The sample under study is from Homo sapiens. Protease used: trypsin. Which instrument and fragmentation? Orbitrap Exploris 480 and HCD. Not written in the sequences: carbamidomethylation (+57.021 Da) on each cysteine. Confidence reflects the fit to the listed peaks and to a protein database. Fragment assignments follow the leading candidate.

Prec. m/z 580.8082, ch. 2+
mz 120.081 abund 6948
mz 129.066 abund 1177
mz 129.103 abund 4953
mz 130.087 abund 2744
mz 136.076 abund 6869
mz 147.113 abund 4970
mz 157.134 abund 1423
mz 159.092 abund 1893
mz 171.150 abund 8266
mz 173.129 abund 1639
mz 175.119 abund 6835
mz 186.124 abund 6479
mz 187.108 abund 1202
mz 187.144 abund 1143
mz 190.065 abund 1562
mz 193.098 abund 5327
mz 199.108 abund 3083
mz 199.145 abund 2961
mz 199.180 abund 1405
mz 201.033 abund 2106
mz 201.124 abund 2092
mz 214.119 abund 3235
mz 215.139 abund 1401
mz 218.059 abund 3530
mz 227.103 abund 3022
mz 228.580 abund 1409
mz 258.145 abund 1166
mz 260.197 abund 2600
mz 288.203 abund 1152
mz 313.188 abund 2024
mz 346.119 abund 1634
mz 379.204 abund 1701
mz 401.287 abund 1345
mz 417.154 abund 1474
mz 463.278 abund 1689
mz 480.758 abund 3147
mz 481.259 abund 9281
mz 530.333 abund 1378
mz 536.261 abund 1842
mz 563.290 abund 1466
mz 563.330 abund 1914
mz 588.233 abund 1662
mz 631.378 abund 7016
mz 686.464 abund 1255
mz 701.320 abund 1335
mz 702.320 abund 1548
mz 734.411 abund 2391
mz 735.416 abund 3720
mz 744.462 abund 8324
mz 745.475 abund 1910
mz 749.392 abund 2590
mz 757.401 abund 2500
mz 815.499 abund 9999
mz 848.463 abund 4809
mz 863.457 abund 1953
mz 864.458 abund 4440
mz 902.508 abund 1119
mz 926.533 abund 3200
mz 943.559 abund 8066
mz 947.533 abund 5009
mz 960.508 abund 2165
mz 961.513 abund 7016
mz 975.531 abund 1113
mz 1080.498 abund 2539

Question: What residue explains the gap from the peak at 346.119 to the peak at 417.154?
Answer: Delta = 71.035; match: alanine (A) (residue mass 71.037).

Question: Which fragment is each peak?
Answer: 175.119: y1 | 190.065: a2 | 218.059: b2 | 288.203: y2 | 313.188: QAL internal | 346.119: b3 | 401.287: y3 | 417.154: b4 | 463.278: y8-H2O^2+ | 530.333: y4 | 631.378: y5 | 744.462: y6 | 815.499: y7 | 926.533: y8-NH3 | 943.559: y8

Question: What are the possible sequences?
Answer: GCQALTELLR (very strong)

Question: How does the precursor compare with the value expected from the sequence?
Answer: -0.1 ppm, based on a calculated m/z of 580.8082.